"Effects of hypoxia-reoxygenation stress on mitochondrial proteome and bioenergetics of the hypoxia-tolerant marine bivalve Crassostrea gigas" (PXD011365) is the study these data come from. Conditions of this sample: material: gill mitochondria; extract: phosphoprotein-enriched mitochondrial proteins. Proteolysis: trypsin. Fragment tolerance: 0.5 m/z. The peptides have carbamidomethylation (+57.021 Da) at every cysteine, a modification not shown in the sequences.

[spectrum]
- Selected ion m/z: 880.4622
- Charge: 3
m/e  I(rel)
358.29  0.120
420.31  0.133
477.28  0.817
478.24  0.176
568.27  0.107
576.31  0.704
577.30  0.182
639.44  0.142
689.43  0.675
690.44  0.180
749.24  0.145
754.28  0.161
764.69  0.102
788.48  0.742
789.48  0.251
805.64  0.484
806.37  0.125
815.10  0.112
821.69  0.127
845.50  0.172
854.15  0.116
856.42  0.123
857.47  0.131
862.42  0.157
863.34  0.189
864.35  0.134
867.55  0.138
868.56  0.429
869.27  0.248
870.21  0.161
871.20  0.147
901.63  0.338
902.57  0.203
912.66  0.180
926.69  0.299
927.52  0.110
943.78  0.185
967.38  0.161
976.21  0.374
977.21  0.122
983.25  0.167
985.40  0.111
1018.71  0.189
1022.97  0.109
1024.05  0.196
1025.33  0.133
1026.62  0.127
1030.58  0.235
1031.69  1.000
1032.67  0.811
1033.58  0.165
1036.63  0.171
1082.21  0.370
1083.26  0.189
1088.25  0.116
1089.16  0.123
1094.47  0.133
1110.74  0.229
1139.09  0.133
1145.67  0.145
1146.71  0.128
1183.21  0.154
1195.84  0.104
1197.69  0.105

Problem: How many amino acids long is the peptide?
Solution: Number of residues: 24.

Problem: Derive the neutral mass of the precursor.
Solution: Mass (neutral) 2638.365 Da, computed as (m/z − 1.00728) × 3.

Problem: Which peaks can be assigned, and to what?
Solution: y4 = 420.31, y5 = 477.28, y6 = 576.31, y7 = 689.43, y8 = 788.48, y9 = 901.63, y10 = 1030.58, y11 = 1145.67, y17 2+ = 943.78, y19 2+ = 1036.63, b5 = 568.27, b6 = 639.44, b7 = 754.28, b8 = 867.55, b14 2+ = 805.64, b16 2+ = 926.69, b17 2+ = 976.21, b19 2+ = 1082.21, b20 2+ = 1110.74, b21 2+ = 1139.09, y5 isotope = 478.24, y6 isotope = 577.30, y7 isotope = 690.44, y8 isotope = 789.48, y9 isotope = 902.57, y11 isotope = 1146.71

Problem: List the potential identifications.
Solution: [Gln->pyro-Glu]-QVLEDADLKKEEIDEIVLVGGSTR
Confidence: confident, 99%

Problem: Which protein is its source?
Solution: Endoplasmic reticulum chaperone BIP (GRP78, Q75W49), residues 349 to 372; it is shared, with other genes numbering 1.

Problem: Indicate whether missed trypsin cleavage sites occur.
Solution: Cleavage did not occur after K9 and K10; the total is 2.

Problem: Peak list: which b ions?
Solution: b5, b6, b7, b8, b14, b16, b17, b19, b20 and b21.